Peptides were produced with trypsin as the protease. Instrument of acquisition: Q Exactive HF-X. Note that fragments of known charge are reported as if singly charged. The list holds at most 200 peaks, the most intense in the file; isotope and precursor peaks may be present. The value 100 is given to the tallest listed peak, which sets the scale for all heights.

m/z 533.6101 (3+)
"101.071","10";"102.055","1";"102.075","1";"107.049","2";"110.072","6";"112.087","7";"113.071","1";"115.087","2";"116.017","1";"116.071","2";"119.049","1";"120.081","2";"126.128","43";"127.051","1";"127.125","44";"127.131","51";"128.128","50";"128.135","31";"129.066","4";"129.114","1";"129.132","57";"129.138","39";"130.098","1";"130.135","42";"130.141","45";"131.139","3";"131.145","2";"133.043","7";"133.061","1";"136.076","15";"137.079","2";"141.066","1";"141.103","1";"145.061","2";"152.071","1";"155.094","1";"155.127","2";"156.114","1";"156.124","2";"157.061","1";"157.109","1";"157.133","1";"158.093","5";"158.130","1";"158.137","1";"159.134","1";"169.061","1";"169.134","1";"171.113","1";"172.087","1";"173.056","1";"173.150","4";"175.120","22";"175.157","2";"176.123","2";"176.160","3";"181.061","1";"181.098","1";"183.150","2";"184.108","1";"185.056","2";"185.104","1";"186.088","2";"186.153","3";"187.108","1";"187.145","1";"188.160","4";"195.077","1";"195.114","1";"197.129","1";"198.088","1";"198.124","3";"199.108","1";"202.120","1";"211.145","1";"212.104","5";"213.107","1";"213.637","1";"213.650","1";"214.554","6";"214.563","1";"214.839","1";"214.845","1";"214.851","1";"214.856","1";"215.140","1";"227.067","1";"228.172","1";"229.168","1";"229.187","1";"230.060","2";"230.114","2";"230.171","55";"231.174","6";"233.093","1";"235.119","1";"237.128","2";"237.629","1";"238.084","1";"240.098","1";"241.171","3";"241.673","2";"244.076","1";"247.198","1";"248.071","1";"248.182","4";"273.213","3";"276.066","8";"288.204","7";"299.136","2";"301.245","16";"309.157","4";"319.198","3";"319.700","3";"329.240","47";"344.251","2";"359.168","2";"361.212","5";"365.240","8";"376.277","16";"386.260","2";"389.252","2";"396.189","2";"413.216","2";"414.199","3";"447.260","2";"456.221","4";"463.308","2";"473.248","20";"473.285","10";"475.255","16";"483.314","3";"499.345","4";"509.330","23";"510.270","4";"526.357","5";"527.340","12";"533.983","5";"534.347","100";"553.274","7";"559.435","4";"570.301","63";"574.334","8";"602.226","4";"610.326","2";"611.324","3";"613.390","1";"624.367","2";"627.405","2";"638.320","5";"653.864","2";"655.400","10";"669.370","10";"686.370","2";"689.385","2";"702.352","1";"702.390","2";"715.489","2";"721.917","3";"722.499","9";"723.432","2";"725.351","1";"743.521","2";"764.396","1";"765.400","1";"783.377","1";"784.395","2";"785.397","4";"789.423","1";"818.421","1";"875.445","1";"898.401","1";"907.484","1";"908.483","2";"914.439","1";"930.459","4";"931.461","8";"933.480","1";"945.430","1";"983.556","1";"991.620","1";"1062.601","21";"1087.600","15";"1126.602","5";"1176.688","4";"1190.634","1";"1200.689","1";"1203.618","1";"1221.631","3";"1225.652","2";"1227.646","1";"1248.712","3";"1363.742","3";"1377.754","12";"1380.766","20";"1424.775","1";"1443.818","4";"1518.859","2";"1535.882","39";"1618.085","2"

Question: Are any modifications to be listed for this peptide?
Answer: Yes. Modification entry: a TMT 6/10/11-plex tag on the N-terminus and carbamidomethylation on C5.

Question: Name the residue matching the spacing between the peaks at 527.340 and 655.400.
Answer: The spacing comes out at 128.060. That corresponds to glutamine (Q), residue mass 128.059.

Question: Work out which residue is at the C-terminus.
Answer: R (arginine).

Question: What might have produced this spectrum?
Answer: [+229.1629]-VPTQC[+57.0215]DVPPNSR
P(correct): 99%
Competing matches: n/a

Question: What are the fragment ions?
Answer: 570.301 -> y5, 129.132 -> reporter ion, 230.171 -> whole tag, 127.131 -> reporter ion, 128.128 -> reporter ion, 329.240 -> b1, 130.141 -> reporter ion, 127.125 -> reporter ion, 126.128 -> reporter ion, 130.135 -> reporter ion, 129.138 -> reporter ion, 128.135 -> reporter ion, 509.330 -> b3-H2O, 175.120 -> y1, 473.248 -> y4, 301.245 -> a1, 527.340 -> b3, 669.370 -> y6, 101.071 -> immonium Q, 655.400 -> b4, 133.043 -> immonium C(cam), 112.087 -> immonium R-NH3, 553.274 -> y5-NH3, 231.174 -> whole tag iso1, 158.093 -> y1-NH3, 456.221 -> y4-NH3, 309.157 -> internal PPN, 602.226 -> internal PTQC[+57.0215]D, 930.459 -> b6, 499.345 -> a3, 131.139 -> reporter ion, 627.405 -> a4, 299.136 -> internal PNS, 176.123 -> y1 iso1, 131.145 -> reporter ion, 396.189 -> internal PPNS, 237.128 -> y4^2, 359.168 -> y3-NH3, 784.395 -> y7, 157.109 -> y1-H2O, 102.075 -> immonium Q iso1, 129.114 -> immonium R, 237.629 -> y4^2 iso1

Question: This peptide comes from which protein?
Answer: Lysosomal alpha-glucosidase (GAA, P10253), residues 78 to 89.

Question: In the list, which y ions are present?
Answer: y1, y4, y5, y6 and y7.

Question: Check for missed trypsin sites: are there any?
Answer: Zero.